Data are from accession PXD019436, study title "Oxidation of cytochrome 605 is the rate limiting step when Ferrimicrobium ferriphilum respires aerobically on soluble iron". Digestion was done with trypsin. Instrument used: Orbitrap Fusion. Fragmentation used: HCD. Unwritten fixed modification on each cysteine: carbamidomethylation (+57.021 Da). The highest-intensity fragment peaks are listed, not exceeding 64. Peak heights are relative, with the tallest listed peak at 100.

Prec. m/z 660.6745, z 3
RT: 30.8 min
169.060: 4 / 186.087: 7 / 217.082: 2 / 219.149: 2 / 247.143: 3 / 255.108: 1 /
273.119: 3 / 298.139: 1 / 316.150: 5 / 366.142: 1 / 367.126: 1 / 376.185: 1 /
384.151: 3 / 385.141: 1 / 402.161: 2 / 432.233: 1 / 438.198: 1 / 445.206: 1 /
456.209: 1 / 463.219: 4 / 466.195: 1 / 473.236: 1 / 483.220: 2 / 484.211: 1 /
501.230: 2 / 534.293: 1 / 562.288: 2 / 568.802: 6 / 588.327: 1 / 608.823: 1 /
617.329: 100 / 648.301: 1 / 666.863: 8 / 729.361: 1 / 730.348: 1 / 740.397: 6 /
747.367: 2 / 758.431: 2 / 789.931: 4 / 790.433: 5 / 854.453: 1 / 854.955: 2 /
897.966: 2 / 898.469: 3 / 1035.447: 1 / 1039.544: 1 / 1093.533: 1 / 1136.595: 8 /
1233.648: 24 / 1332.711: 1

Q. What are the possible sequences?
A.
* GQSEVFVPPSGHVAGVWAR (prob. 99%)

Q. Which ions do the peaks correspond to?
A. 169.060 b2-NH3+ | 186.087 b2+ | 217.082 int. SE | 219.149 int. VF-CO | 247.143 int. VF | 255.108 b3-H2O+ | 273.119 b3+ | 298.139 int. SEV-H2O | 316.150 int. SEV | 376.185 int. EVF | 384.151 b4-H2O+ | 402.161 b4+ | 432.233 y3+ | 463.219 int. SEVF | 473.236 a5+ | 483.220 b5-H2O+ | 501.230 b5+ | 568.802 y11++ | 588.327 y5+ | 617.329 y12++ | 648.301 b6+ | 666.863 y13++ | 729.361 b7-H2O+ | 740.397 y14++ | 747.367 b7+ | 758.431 y7+ | 789.931 y15++ | 790.433 y15++ 13C | 854.453 y16++ | 854.955 y16++ 13C | 897.966 y17++ | 898.469 y17++ 13C | 1039.544 y10+ | 1136.595 y11+ | 1233.648 y12+ | 1332.711 y13+

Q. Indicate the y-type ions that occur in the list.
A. y3, y5, y7, y10, y11, y12, y13, y14, y15, y16 and y17.